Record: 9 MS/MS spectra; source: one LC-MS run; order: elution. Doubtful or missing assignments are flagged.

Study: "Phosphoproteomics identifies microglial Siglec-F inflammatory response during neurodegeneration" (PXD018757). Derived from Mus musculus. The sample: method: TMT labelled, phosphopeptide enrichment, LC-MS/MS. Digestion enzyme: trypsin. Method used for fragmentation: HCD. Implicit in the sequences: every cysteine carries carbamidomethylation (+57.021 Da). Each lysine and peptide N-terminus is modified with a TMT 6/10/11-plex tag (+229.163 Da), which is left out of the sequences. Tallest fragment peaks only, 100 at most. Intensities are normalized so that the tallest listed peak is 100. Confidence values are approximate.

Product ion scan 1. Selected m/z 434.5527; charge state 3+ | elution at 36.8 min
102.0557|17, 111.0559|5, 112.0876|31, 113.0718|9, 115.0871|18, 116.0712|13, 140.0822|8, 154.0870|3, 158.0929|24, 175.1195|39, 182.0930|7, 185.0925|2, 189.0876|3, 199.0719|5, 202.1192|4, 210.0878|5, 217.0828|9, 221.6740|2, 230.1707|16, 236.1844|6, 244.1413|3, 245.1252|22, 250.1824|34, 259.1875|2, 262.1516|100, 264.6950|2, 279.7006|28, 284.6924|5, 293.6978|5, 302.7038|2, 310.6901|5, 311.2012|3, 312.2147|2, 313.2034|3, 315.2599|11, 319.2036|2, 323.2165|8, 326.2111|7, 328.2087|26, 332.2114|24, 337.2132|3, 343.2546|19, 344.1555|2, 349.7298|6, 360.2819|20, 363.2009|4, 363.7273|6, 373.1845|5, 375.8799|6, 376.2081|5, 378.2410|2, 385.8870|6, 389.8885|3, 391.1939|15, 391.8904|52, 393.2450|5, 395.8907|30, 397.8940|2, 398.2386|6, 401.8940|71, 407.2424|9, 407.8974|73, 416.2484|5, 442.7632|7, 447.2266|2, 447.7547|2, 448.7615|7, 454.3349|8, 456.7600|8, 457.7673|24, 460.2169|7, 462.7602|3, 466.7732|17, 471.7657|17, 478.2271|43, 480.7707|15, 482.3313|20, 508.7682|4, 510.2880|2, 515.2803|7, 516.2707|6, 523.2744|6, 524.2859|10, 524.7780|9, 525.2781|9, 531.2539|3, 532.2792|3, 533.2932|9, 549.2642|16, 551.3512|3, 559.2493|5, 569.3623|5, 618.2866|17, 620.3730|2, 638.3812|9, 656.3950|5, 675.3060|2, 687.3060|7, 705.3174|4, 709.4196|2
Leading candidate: LRSS(+79.97)ASESR (highly likely); or LRS(+79.97)SASESR (less likely)
Modified residues: phosphorylation on S4
From protein: IQ motif and SEC7 domain-containing protein 2 (Iqsec2, Q5DU25)
Residues: 360-368
Organism: Mus musculus
Residues the ladder does not order: none
Identified fragments (first sequence): 262.1516: y2; 401.8940: p-98(3+); 478.2271: y4; 175.1195: y1; 250.1824: b2(2+); 112.0876: Imm-R-17; 328.2087: b4-98(2+); 158.0929: y1-17; 245.1252: y2-17; 482.3313: b2-17; 343.2546: b1; 102.0557: Imm-E; 618.2866: y6-98; 471.7657: b7-98(2+); 230.1707: intact tag; 549.2642: y5; 391.1939: y3; 315.2599: a1; 407.2424: b6-98(2+); 217.0828: SE internal; 460.2169: y4-18; 515.2803: b8-98(2+); 363.7273: b5-98(2+); 284.6924: b3-18(2+); 199.0719: SE-18 internal; 293.6978: b3(2+); 373.1845: y3-18; 569.3623: b3-17; 705.3174: y7-98; 531.2539: y5-18; 244.1413: y2-18; 189.0876: SE-28 internal; 447.2266: b6-18(2+)

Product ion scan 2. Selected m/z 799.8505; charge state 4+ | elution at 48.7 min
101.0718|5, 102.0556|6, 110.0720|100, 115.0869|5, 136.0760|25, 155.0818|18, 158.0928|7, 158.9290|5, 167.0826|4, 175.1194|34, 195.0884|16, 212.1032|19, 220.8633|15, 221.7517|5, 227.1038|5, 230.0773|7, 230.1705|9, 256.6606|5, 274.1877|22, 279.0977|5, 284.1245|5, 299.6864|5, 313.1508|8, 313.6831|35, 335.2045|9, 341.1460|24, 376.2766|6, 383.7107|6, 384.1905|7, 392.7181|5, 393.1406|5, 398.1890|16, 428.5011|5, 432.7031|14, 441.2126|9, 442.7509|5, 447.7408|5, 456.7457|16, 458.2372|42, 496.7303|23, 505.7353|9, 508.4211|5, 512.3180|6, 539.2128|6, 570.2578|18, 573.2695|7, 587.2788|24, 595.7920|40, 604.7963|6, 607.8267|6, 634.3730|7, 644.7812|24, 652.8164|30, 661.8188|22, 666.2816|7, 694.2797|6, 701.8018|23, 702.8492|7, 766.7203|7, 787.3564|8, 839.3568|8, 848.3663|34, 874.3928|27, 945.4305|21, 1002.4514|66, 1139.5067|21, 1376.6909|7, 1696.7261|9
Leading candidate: RGS(+79.97)NASQYDNVPGGESEHGASAEEGPER (almost certain)
Modified residues: phosphorylation on S3
From protein: USP6 N-terminal-like protein (Usp6nl, Q80XC3)
Residues: 542-569
Organism: Mus musculus
Residues the ladder does not order: R1-A5, S6-Q7, Y8-D9, P12-E17, A22-E23, G25-E27
Identified fragments: 110.0720: Imm-H; 1002.4514: y10; 458.2372: y4; 595.7920: b9-98(2+); 313.6831: b4-98(2+); 848.3663: y17(2+); 175.1194: y1; 652.8164: b10-98(2+); 874.3928: y8; 136.0760: Imm-Y; 341.1460: PGGE internal; 644.7812: b9(2+); 587.2788: y5; 701.8018: b10(2+); 496.7303: b7-18(2+); 945.4305: y9; 1139.5067: y11; 212.1032: PGG internal; 570.2578: y11(2+); 155.0818: PG internal; 456.7457: b7-98(2+); 195.0884: HG internal; 398.1890: b5(2+); 432.7031: b6-18(2+); 441.2126: y4-17; 505.7353: b7(2+); 230.1705: intact tag; 787.3564: y7; 839.3568: y17-18(2+); 158.0928: y1-17; 384.1905: y3-17; 230.0773: DN internal; 102.0556: Imm-E; 512.3180: b3-98; 279.0977: YD internal; 101.0718: Imm-Q; 393.1406: YDN internal; 392.7181: b6-98(2+); 227.1038: PE internal; 284.1245: EGP internal; 256.6606: b3-98(2+)

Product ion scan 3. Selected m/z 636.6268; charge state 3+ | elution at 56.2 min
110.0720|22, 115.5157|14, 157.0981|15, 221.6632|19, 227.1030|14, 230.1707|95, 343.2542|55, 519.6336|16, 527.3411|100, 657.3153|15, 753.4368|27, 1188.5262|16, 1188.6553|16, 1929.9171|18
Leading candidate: LPSPEPSM(+15.99)S(+79.97)PTM(+15.99)HR (more likely than not); or LPSPEPS(+79.97)M(+15.99)SPTM(+15.99)HR (less likely)
From protein: Centriolar coiled-coil protein of 110 kDa (Ccp110, Q7TSH4)
Residues: 362-375
Organism: Mus musculus
Identified fragments (first sequence): 527.3411: b3; 230.1707: intact tag; 343.2542: b1; 753.4368: b5; 110.0720: Imm-H; 657.3153: y5; 227.1030: PE internal

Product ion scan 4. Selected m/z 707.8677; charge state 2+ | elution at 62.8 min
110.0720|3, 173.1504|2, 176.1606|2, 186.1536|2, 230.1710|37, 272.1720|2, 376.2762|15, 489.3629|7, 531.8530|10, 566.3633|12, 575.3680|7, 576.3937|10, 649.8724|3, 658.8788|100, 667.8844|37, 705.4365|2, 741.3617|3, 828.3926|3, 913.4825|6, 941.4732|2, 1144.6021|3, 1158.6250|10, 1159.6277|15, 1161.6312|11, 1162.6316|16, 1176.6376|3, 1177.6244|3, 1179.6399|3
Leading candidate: SS(+79.97)PEESLK (more likely than not); or S(+79.97)SPEESLK (less likely)
From protein: Harmonin (Ush1c, Q9ES64)
Residues: 174-181
Organism: Mus musculus
Identified fragments (first sequence): 658.8788: p-98(2+); 230.1710: intact tag; 376.2762: y1; 576.3937: y3; 489.3629: y2; 741.3617: b5-98; 828.3926: b6-98; 941.4732: b7-98; 705.4365: y4

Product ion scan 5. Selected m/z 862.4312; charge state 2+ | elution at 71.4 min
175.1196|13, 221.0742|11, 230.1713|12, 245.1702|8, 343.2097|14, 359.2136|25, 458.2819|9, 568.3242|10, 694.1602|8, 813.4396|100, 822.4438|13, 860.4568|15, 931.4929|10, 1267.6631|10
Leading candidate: EVSSVEAPSVS(+79.97)PAR (more likely than not); or EVSSVEAPS(+79.97)VSPAR (less likely)
From protein: Low-density lipoprotein receptor-related protein 12 (Lrp12, Q8BUJ9)
Residues: 709-722
Organism: Mus musculus
Identified fragments (first sequence): 813.4396: p-98(2+); 359.2136: b1; 860.4568: b6; 343.2097: y3; 175.1196: y1; 230.1713: intact tag; 1267.6631: y13-98; 931.4929: b7; 458.2819: b2

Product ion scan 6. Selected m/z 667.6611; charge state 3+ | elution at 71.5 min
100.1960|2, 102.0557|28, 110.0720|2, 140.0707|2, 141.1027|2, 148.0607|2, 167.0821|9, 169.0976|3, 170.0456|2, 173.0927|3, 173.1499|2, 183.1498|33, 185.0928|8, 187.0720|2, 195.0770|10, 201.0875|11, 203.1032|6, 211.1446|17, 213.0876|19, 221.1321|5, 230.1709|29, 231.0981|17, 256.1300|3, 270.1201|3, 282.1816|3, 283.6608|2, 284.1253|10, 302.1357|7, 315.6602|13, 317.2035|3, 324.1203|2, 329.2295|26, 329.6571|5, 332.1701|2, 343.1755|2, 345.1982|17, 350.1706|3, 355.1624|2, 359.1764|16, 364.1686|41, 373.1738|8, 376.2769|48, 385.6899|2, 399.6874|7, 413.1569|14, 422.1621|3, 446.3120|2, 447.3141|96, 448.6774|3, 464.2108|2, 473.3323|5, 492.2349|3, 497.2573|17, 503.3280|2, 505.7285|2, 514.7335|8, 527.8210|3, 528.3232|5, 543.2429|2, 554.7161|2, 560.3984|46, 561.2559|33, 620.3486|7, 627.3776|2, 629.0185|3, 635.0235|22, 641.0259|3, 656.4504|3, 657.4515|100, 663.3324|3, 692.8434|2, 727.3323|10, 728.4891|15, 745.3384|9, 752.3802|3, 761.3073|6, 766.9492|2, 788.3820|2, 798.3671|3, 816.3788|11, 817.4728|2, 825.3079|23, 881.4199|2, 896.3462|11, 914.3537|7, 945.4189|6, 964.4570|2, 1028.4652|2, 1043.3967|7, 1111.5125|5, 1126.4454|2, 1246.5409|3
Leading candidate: DM(+15.99)S(+79.97)PSAETEAPLAK (almost certain)
Modified residues: oxidation on M2 and phosphorylation on S3
From protein: Microtubule-associated protein 4 (Map4, P27546)
Residues: 515-528
Organism: Mus musculus
Residues the ladder does not order: S3-A6, T8-E9
Identified fragments: 657.4515: y4; 447.3141: y2; 376.2769: y1; 560.3984: y3; 561.2559: b3-98; 183.1498: PL-28 internal; 230.1709: intact tag; 102.0557: Imm-E; 329.2295: y4(2+); 825.3079: b5-18; 213.0876: ET-18 internal; 231.0981: ET internal; 211.1446: PL internal; 345.1982: b1; 728.4891: y5; 201.0875: AE internal; 896.3462: b6-18; 816.3788: b6-98; 284.1253: AET-18 internal; 745.3384: b5-98; 167.0821: PS-18 internal; 185.0928: PS internal; 1043.3967: b7; 302.1357: AET internal; 914.3537: b6; 203.1032: ET-28 internal; 945.4189: b7-98; 282.1816: APL internal; 173.0927: AE-28 internal; 492.2349: b2; 169.0976: AP internal; 256.1300: PSA internal; 317.2035: a1; 1246.5409: b10-98; 1126.4454: b8-18; 141.1027: AP-28 internal

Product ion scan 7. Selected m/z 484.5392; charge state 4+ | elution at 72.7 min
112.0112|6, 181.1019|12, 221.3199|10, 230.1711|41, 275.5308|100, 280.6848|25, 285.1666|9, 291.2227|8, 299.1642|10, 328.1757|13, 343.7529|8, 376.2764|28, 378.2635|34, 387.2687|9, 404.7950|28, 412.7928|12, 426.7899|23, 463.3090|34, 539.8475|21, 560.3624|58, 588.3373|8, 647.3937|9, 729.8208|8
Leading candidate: VKS(+79.97)PPQISPSK (almost certain)
Modified residues: phosphorylation on S3
From protein: BCAS3 microtubule associated cell migration factor (Bcas3, Q8CCN5)
Residues: 563-573
Organism: Mus musculus
Residues the ladder does not order: V1-K2, S3-Q6
Identified fragments: 560.3624: y3; 230.1711: intact tag; 378.2635: b3-98(2+); 463.3090: y2; 376.2764: y1; 280.6848: y3(2+); 426.7899: b4-98(2+); 647.3937: y4; 343.7529: b2(2+); 588.3373: b6(2+)

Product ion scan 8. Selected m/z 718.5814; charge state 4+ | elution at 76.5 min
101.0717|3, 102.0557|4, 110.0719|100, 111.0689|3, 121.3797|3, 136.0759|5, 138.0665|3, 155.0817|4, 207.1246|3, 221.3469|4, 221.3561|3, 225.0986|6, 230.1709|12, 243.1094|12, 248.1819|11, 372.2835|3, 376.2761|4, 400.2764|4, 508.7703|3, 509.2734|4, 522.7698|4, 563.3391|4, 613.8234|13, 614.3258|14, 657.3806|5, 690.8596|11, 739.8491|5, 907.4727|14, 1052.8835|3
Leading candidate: AVYTQDHLS(+79.97)PGPPHLCGEATSTHS (highly likely)
Modified residues: phosphorylation on S9
Residues the ladder does not order: A1-V2, T4-D6, L8-G11, P12-T22, H23-S24
Identified fragments: 110.0719: Imm-H; 907.4727: b6; 614.3258: b9-98(2+) M+1; 613.8234: b9-98(2+); 230.1709: intact tag; 243.1094: y2; 690.8596: b11-98(2+); 225.0986: y2-18; 739.8491: b11(2+); 136.0759: Imm-Y; 400.2764: b2; 155.0817: PG internal; 102.0557: Imm-E; 522.7698: b7(2+); 563.3391: b3; 372.2835: a2; 101.0717: Imm-Q

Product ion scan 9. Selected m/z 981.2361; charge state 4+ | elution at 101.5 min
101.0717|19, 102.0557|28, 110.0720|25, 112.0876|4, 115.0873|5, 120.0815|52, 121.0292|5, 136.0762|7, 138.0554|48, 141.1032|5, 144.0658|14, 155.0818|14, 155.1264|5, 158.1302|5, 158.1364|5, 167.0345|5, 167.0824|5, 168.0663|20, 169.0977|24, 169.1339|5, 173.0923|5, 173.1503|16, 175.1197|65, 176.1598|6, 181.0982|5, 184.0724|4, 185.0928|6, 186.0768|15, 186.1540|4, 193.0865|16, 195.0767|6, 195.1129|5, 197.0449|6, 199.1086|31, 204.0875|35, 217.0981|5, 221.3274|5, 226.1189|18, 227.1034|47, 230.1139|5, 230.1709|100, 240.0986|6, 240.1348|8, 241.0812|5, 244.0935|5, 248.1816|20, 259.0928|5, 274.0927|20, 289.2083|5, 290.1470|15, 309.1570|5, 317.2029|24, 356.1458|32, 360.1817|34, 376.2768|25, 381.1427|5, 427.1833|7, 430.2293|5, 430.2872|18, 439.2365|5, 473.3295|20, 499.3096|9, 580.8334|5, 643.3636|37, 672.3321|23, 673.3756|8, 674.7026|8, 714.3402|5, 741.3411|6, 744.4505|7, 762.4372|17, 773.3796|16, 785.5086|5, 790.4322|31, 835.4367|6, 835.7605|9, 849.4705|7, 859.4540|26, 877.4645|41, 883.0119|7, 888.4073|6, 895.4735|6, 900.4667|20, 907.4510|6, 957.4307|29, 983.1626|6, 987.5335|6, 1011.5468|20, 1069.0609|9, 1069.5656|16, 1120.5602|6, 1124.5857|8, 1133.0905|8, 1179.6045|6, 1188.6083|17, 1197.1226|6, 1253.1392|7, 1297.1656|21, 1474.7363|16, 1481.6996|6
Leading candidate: SLS(+79.97)SGFSPEEAQQQDEEFEKKTPVGEDR (more likely than not); or SLSS(+79.97)GFSPEEAQQQDEEFEKKTPVGEDR (less likely)
From protein: 182 kDa tankyrase-1-binding protein (Tnks1bp1, P58871)
Residues: 974-1001
Organism: Mus musculus
Identified fragments (first sequence): 230.1709: intact tag; 175.1197: y1; 120.0815: Imm-F; 877.4645: b7-98; 643.3636: b5-98; 356.1458: PEE internal; 790.4322: b6-98; 957.4307: b7-18; 102.0557: Imm-E; 317.2029: b1; 672.3321: y6; 1011.5468: y13(2+); 101.0717: Imm-Q; 430.2872: b2; 1188.6083: y16-17(2+); 1069.5656: y14(2+) M+1; 773.3796: y7; 290.1470: y2; 1069.0609: y14(2+); 499.3096: b3-98; 1124.5857: y15-17(2+); 674.7026: y13(3+); 1133.0905: y15(2+); 744.4505: y9(2+); 427.1833: PEEA internal; 888.4073: b6; 741.3411: b5; 1197.1226: y16(2+); 983.1626: y21(3+); 289.2083: a1; 112.0876: Imm-R-17